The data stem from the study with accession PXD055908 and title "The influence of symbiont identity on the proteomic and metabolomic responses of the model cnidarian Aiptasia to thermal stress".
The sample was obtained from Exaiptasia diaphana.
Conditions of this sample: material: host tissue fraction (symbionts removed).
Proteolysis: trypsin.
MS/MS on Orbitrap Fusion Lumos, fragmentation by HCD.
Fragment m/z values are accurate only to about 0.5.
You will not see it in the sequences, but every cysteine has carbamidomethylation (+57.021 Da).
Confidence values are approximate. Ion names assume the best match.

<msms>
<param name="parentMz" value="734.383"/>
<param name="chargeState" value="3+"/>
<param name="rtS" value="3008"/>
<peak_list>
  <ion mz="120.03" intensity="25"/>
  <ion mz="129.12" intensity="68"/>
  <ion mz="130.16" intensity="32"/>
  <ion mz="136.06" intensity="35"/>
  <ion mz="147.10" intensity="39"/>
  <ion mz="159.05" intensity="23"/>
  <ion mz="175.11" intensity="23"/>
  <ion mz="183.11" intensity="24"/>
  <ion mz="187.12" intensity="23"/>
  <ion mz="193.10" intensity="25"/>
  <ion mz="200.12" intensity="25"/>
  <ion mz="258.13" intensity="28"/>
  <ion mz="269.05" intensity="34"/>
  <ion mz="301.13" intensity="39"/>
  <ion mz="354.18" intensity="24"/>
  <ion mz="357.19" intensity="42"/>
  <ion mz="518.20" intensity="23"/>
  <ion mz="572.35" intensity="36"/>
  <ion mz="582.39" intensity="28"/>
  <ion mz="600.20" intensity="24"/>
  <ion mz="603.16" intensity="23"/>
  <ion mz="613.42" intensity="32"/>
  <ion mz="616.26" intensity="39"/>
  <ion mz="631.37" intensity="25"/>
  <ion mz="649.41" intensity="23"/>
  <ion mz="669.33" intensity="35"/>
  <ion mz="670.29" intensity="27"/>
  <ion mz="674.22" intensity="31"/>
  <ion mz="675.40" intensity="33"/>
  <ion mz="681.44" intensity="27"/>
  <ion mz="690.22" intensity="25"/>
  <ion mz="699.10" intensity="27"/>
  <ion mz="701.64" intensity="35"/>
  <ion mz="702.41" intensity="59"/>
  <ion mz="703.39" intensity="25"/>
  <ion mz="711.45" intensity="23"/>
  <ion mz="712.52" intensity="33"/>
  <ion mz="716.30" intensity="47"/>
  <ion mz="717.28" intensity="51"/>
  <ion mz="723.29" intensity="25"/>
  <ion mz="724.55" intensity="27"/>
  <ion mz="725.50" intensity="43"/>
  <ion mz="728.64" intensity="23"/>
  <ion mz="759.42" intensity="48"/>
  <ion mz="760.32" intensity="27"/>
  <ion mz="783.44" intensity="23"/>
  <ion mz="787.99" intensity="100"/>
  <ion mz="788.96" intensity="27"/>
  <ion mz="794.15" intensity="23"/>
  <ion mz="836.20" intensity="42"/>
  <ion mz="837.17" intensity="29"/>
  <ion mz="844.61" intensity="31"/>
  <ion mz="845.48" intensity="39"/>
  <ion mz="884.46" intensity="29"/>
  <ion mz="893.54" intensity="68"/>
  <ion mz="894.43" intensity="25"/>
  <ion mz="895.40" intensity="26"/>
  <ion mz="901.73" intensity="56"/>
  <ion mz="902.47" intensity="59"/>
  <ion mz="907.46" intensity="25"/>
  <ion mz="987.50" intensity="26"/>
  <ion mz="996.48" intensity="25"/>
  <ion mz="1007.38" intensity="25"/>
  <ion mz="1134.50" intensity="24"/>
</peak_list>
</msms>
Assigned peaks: 147.10 is y1 | 357.19 is y3 | 582.39 is y5 | 669.33 is y6 | 895.40 is y8 | 996.48 is y9 | 675.40 is y12^2 | 759.42 is y14^2 | 787.99 is y15^2 | 902.47 is y17^2 | 987.50 is y19^2 | 603.16 is b13^2 | 129.12 is y1-H2O | 258.13 is a4 | 728.64 is p-H2O^3
Sequence: GNGGINNGPATDHTLLSPQPIK, probability 0.99
Modified residues: none; Matched intensity: 28%; Cleavages seen: 11 of 21; From protein: Uncharacterized protein (A0A913XHJ1); Protein positions: 48-69; Organism: Exaiptasia diaphana; Measured neutral mass: 2200.127 Da; Order taken from the database: G1-G3, G4-I5, P9-A10, T11-H13, P18-Q19, P20-I21